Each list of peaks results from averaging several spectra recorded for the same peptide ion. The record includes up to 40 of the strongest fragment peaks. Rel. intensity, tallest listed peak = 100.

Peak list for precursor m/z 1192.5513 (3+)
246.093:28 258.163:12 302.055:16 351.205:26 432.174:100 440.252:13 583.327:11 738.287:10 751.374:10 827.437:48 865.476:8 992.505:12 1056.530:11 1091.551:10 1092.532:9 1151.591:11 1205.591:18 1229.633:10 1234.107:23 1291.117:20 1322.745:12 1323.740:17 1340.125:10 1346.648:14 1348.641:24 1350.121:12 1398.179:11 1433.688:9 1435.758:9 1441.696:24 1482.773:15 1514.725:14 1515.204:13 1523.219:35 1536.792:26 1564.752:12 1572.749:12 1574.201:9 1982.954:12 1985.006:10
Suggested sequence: NMWVYSVDNGPMAQSLMDTGQVTWLREDGFK
ID confidence: very strong
Chemical formula: C157H235N41O49S3
Monoisotopic mass: 3574.6319 Da
Explained intensity: 62%
Bonds covered: 16 of 30
Protein's organism: Escherichia coli
Order not shown by the fragments: N1-M2, P11-M12, A13-Q14, S15-D18, G20-V22, T23-L25, R26-D28, G29-K31
Peak labels: 432.174 b3; 1523.219 y27 2+; 246.093 b2; 1536.792 y13; 351.205 y3; 1441.696 y26 2+; 1348.641 y24 2+; 1234.107 y22 2+; 1291.117 y23 2+; 1205.591 y21 2+; 1514.725 y27-NH3 2+; 1515.204 y27-NH3 2+ isotope; 1982.954 y17; 1572.749 y28 2+; 1151.591 y9; 1398.179 y25 2+; 1091.551 y19 2+; 1340.125 y24-NH3 2+; 751.374 y6; 1435.758 y12

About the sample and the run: The sample comes from Escherichia coli. Fragmented using HCD.